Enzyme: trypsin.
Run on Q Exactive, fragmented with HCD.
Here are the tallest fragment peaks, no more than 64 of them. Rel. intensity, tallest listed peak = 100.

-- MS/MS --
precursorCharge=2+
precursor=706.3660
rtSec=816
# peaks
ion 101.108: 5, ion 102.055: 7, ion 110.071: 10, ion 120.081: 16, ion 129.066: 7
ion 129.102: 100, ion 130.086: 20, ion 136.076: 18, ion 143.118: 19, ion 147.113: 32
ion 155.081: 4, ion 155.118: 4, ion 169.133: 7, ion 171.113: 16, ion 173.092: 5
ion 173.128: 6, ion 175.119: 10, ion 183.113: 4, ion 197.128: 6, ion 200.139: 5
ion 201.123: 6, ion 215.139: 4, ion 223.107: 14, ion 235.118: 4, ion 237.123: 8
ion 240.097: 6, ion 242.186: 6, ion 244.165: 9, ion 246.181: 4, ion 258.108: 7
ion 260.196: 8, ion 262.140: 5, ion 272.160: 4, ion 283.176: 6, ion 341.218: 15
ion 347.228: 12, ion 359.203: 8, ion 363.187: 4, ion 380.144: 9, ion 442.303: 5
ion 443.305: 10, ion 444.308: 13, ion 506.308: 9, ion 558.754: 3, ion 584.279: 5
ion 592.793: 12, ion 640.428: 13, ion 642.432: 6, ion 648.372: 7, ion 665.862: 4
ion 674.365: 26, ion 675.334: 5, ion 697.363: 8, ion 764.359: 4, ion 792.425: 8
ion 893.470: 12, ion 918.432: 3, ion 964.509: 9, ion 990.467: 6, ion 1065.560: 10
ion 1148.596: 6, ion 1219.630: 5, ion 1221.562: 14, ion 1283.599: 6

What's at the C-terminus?
K (lysine).

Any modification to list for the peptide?
No modifications to list.

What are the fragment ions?
m/z 147.113: y(1) +K
m/z 260.196: y(2) +L
m/z 347.228: y(3) +S
m/z 648.372: y(6) +PGF
m/z 792.425: y(8) +SG
m/z 893.470: y(9) +T
m/z 964.509: y(10) +A
m/z 1065.560: y(11) +T
m/z 764.359: b(8)
m/z 918.432: b(10) +PG
m/z 129.102: y(1)-H2O
m/z 130.086: y(1)-NH3
m/z 242.186: y(2)-H2O
m/z 101.108: a(1)
m/z 697.363: prec-H2O²⁺
m/z 120.081: F immonium

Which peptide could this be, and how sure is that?
KSMTATSGPGFSLK (very strong, 99%)

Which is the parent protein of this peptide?
2-oxoglutarate ferredoxin oxidoreductase, alpha subunit (SAMN05660923_02564, A0A1H3CVS1, Tepidimicrobium xylanilyticum), residues 75 to 88.

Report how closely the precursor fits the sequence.
With a calculated m/z of 706.3661, the error comes to -0.2 ppm.